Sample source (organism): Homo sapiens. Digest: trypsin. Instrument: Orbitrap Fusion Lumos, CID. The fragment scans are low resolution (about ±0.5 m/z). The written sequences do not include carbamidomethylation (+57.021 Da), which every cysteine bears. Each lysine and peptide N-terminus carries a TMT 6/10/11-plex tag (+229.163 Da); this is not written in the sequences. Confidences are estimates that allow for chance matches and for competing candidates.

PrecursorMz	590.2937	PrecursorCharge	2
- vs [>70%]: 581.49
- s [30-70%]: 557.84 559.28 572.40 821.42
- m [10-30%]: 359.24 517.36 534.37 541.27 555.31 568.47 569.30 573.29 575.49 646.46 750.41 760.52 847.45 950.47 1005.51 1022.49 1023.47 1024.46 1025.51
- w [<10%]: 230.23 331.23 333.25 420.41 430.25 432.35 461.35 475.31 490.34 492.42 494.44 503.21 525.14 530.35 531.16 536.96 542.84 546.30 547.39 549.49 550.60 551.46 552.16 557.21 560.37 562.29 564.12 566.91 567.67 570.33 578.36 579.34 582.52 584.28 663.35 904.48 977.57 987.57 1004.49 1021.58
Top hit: EASENSGTR
Confidence: almost certain, 99%
Modified residues: only the fixed ones; Calculated mass: 1178.5730 Da; Precursor error: -0.2 ppm; Explained intensity: 38%; Cleavages seen: 8 of 8; Organism: Homo sapiens; Observed mass: 1178.573 Da
Explained peaks: 333.25 (y3); 420.41 (y4); 534.37 (y5); 663.35 (y6); 750.41 (y7); 821.42 (y8); 359.24 (b1); 430.25 (b2); 517.36 (b3); 646.46 (b4); 760.52 (b5); 847.45 (b6); 904.48 (b7); 1005.51 (b8); 987.57 (b8-H2O); 331.23 (a1); 977.57 (a8); 581.49 (precursor-H2O²⁺)